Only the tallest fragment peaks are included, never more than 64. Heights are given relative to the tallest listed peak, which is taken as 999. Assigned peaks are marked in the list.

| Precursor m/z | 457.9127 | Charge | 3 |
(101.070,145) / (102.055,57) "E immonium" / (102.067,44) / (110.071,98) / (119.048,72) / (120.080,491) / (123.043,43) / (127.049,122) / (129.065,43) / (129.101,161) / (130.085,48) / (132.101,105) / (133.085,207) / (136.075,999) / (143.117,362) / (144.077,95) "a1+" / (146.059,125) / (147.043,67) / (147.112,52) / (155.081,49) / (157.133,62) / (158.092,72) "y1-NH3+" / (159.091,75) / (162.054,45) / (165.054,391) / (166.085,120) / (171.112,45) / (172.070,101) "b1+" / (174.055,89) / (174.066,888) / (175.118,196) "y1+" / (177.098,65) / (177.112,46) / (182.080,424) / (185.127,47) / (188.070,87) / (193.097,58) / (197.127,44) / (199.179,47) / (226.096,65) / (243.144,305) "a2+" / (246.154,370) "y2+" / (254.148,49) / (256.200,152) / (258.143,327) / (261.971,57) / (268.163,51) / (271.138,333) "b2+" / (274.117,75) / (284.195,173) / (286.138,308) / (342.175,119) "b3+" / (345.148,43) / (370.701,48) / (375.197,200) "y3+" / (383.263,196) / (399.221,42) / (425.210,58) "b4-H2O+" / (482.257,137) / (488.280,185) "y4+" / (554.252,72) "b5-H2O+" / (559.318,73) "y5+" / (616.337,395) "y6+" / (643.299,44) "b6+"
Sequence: [Carbamidomethyl]-NVATEALGALEAR
P(correct): 85%
Other contenders: none
Elemental formula: C57H98N18O21 | Calculated mass: 1370.7154 Da | Mass error: +0.6 ppm | Bonds covered: 10 of 12 | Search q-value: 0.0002

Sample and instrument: Enzyme: trypsin. The data were collected using HCD fragmentation.